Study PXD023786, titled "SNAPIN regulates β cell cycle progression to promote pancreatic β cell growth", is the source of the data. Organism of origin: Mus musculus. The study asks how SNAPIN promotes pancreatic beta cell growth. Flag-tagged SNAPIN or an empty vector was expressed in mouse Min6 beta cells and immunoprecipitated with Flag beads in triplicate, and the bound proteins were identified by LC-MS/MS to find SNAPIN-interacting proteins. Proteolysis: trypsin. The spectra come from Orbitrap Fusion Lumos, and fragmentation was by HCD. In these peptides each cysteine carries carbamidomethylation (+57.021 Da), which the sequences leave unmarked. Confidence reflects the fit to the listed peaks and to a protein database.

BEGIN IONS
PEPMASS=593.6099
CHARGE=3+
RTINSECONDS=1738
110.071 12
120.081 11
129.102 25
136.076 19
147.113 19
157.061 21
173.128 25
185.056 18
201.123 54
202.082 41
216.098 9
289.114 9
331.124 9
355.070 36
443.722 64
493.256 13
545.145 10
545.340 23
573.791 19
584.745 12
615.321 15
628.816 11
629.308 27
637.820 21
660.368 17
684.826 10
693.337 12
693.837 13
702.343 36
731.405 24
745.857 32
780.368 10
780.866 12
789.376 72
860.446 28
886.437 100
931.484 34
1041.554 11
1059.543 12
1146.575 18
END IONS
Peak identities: 129.102 (y1-H2O); 147.113 (y1); 185.056 (b2-NH3); 202.082 (b2); 216.098 (int QS); 289.114 (b3); 545.340 (y4); 573.791 (y10++); 628.816 (y11-H2O++); 629.308 (y11-NH3++); 637.820 (y11++); 660.368 (y5); 693.337 (y12-H2O++); 693.837 (y12-H2O++ M+1); 702.343 (y12++); 731.405 (y6); 745.857 (y13++); 780.368 (y14-H2O++); 780.866 (y14-NH3++); 789.376 (y14++); 860.446 (y7); 931.484 (y8); 1059.543 (y9); 1146.575 (y10)
Match: SNSSEQSQAEADLREK
Confidence in the match: 0.99
Alternatives: none found
Formula: C69H115N23O32; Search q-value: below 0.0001; Organism: Mus musculus; Neutral mass: 1777.808 Da; Residues the ladder does not order: S1-N2, L13-E15